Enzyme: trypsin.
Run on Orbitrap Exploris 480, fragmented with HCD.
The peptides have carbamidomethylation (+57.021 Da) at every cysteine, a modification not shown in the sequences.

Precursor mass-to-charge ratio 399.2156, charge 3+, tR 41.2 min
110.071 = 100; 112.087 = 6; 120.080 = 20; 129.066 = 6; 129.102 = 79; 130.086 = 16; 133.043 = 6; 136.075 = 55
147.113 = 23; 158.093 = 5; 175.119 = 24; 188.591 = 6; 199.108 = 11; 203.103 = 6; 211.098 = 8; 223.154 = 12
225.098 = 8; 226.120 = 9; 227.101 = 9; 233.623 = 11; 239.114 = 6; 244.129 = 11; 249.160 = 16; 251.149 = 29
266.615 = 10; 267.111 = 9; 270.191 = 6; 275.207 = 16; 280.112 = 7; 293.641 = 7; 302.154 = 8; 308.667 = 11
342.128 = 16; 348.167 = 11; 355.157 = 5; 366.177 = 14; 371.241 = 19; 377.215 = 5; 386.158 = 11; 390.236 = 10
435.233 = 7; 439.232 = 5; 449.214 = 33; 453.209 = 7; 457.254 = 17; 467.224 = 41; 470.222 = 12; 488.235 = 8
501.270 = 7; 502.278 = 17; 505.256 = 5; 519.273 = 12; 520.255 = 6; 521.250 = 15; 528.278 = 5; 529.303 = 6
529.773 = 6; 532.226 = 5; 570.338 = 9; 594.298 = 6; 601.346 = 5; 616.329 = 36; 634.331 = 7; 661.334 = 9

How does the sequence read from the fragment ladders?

Neutral precursor mass: 1194.625 Da, from m/z 399.2156 at charge 3+.

y series (read from the C-terminus; start 19.018, water plus a proton):
y1 147.113: +128.095 = K
y2 275.207: +128.094 = K
y3 390.236: +115.029 = D
y4 519.273: +129.037 = E
y5 616.329: +97.056 = P
Whole peptide (MH+) minus the last y ion: 579.30 = a gap that this step does not resolve

With a proton (1.007) as the starting point, the b ladder from the N-terminus reads:
b2 251.149: +250.142 = tentatively H + L/I, order unknown
b3 366.177: +115.028 = D
b4 467.224: +101.047 = T

The complement of y 616.329 lies 113.09 from b 467.224: L/I

So far the sequence reads [gap 250.142]DTLPEDKK, with masses in place of the unread parts. Each L may be isoleucine.

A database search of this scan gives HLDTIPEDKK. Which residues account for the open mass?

250.142 Da is HL, whose residues add up to 250.143.
Peptide mass: 1194.624 Da (calculated).

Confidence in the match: 0.99
Labelled peaks:
- 110.071: imm(H)
- 129.102: y1-H2O
- 130.086: y1-NH3
- 147.113: y1
- 223.154: a2
- 251.149: b2
- 275.207: y2
- 308.667: y5++
- 342.128: internal PED
- 348.167: b3-H2O
- 366.177: b3
- 390.236: y3
- 439.232: a4
- 449.214: b4-H2O
- 467.224: b4
- 470.222: internal PEDK
- 501.270: y4-H2O
- 519.273: y4
- 616.329: y5